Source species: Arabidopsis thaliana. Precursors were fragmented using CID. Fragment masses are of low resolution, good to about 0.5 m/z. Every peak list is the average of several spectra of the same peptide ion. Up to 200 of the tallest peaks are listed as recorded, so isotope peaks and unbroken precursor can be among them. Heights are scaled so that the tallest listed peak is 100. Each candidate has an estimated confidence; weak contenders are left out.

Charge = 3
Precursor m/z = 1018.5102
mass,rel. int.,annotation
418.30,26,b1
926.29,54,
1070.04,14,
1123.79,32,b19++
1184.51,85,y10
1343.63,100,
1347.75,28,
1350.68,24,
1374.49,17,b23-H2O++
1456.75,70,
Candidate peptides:
1) [iTRAQ8plex]-LANPTFGDLN[Deamidated]HLISATMSGVTC[Carbamidomethyl]C[Carbamidomethyl]LR (prob. 30%)
2) [iTRAQ8plex]-LAN[Deamidated]PTFGDLNHLISATMSGVTC[Carbamidomethyl]C[Carbamidomethyl]LR (prob. 30%)
The peaks do not settle the modification site.